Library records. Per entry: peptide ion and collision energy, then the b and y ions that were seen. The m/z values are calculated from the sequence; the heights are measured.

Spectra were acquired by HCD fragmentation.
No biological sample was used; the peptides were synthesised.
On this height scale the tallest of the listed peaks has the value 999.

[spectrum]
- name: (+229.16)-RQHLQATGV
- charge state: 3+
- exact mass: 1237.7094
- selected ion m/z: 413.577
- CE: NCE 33
Peak m/z              relative abundance    ion
-----------------------------------------------------------------
118.086               280                   y1+
175.108               360                   y2+
276.155               40                    y3+
326.198               230                   b3++
382.740               220                   b4++
446.769               999                   b5++
482.288               500                   b6++
532.812               290                   b7++
561.323               470                   b8++
651.389               40                    b3+
764.473               50                    b4+

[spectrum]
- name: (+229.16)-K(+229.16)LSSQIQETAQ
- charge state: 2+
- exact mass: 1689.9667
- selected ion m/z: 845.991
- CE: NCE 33
Peak m/z              relative abundance    ion
-----------------------------------------------------------------
147.076               250                   y1+
218.114               130                   y2+
319.161               50                    y3+
448.204               30                    y4+
501.821               280                   b5++
558.363               300                   b6++
576.262               40                    y5+
587.428               80                    b1+
622.392               629                   b7++
686.914               999                   b8++
700.512               40                    b2+
737.438               809                   b9++
772.956               350                   b10++
787.544               40                    b3+
874.576               30                    b4+
1002.635              130                   b5+
1115.719              120                   b6+
1243.777              70                    b7+
1372.820              50                    b8+
1473.868              10                    b9+

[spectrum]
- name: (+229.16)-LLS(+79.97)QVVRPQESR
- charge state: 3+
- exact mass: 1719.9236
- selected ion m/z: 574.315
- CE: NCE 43
Peak m/z              relative abundance    ion
-----------------------------------------------------------------
175.119               569                   y1+
262.151               999                   y2+
308.656               70                    y5++
343.254               430                   b1+
386.707               30                    y6++
391.194               50                    y3+
436.241               30                    y7++
456.338               140                   b2+
485.775               40                    y8++
519.252               80                    y4+
549.804               40                    y9++
616.305               679                   y5+
730.397               20                    b10++

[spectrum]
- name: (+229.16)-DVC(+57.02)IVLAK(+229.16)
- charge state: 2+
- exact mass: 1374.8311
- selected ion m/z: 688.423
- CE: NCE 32
Peak m/z              relative abundance    ion
-----------------------------------------------------------------
345.197               929                   b1+
376.276               649                   y1+
444.266               509                   b2+
447.313               769                   y2+
560.397               849                   y3+
604.296               829                   b3+
659.465               809                   y4+
717.380               849                   b4+
772.549               340                   y5+
816.449               999                   b5+
929.533               699                   b6+
932.580               599                   y6+
1000.570              410                   b7+
1031.648              370                   y7+

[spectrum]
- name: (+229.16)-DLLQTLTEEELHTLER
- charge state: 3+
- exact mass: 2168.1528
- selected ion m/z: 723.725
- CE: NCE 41
Peak m/z              relative abundance    ion
-----------------------------------------------------------------
175.119               260                   y1+
304.162               60                    y2+
328.180               80                    y5++
345.197               290                   b1+
384.722               20                    y6++
417.246               110                   y3+
458.281               809                   b2+
518.293               330                   y4+
571.365               999                   b3+
628.810               10                    y10++
655.352               340                   y5+
699.424               769                   b4+
768.436               230                   y6+
800.472               410                   b5+
897.479               170                   y7+
913.556               80                    b6+
1014.603              40                    b7+
1026.521              180                   y8+
1143.646              20                    b8+
1155.564              140                   y9+
1256.612              210                   y10+
1272.688              20                    b9+
1369.696              40                    y11+
1401.731              20                    b10+
1470.743              20                    y12+

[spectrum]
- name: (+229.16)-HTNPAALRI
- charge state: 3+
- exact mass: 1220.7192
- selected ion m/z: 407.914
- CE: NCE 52
Peak m/z              relative abundance    ion
-----------------------------------------------------------------
132.102               20                    y1+
184.118               999                   b1++
234.642               90                    b2++
272.184               110                   y5++
288.203               450                   y2+
291.664               60                    b3++
367.229               959                   b1+
401.287               80                    y3+
468.277               90                    b2+
472.324               120                   y4+
543.361               130                   y5+
582.320               60                    b3+
640.414               30                    y6+

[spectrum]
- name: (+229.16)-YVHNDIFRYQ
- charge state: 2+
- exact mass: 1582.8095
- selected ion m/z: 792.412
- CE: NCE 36
Peak m/z              relative abundance    ion
-----------------------------------------------------------------
147.076               170                   y1+
310.140               190                   y2+
393.234               999                   b1+
421.214               50                    y6++
429.719               989                   b5++
466.241               70                    y3+
486.261               210                   b6++
492.302               529                   b2+
546.765               80                    y8++
559.795               70                    b7++
596.299               50                    y9++
613.309               110                   y4+
637.846               360                   b8++
719.377               50                    b9++
726.393               739                   y5+
743.404               80                    b4+
841.420               160                   y6+
858.431               549                   b5+
955.463               240                   y7+
971.515               80                    b6+
1092.522              350                   y8+
1118.583              60                    b7+
1191.591              220                   y9+

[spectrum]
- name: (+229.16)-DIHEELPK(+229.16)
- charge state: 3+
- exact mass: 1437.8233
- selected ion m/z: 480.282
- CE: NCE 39
Peak m/z              relative abundance    ion
-----------------------------------------------------------------
237.168               150                   y2++
298.174               599                   b3++
345.197               330                   b1+
362.695               509                   b4++
376.276               310                   y1+
427.216               370                   b5++
458.281               549                   b2+
473.328               999                   y2+
483.758               20                    b6++
586.413               60                    y3+
595.340               210                   b3+
715.455               30                    y4+
724.383               60                    b4+
844.498               20                    y5+
853.425               60                    b5+

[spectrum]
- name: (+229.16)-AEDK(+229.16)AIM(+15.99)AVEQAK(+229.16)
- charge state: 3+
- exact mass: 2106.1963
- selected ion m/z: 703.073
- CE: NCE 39
Peak m/z              relative abundance    ion
-----------------------------------------------------------------
301.207               190                   b1+
376.276               759                   y1+
430.250               200                   b2+
447.313               629                   y2+
451.771               290                   b4++
487.290               889                   b5++
543.832               999                   b6++
545.277               869                   b3+
575.371               509                   y3+
617.349               330                   b7++
652.868               250                   b8++
702.402               160                   b9++
704.414               679                   y4+
766.923               90                    b10++
781.971               40                    y10++
803.482               270                   y5+
830.953               30                    b11++
839.484               30                    y11++
874.520               240                   y6+
902.535               100                   b4+
973.572               120                   b5+
1086.656              80                    b6+

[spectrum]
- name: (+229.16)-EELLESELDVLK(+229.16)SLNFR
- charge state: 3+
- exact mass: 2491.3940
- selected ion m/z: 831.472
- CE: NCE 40
Peak m/z              relative abundance    ion
-----------------------------------------------------------------
175.119               420                   y1+
322.187               130                   y2+
359.213               480                   b1+
436.230               120                   y3+
488.255               959                   b2+
497.306               80                    y6++
549.314               110                   y4+
553.848               130                   y7++
601.339               999                   b3+
603.382               879                   y8++
636.346               320                   y5+
660.896               90                    y9++
714.424               759                   b4+
717.438               160                   y10++
781.959               20                    y11++
843.466               739                   b5+
889.996               80                    y13++
929.035               90                    b12++
930.498               290                   b6+
946.538               100                   y14++
972.551               60                    b13++
993.604               200                   y6+
1003.080              70                    y15++
1029.093              20                    b14++
1059.541              400                   b7+
1067.601              70                    y16++
1086.114              40                    b15++
1106.688              210                   y7+
1159.648              150                   b16++
1172.625              100                   b8+
1205.757              210                   y8+
1287.652              490                   b9+
1320.784              190                   y9+
1386.720              100                   b10+
1433.868              90                    y10+
1499.804              60                    b11+
1562.910              40                    y11+
1649.942              110                   y12+
1778.985              60                    y13+
1892.069              30                    y14+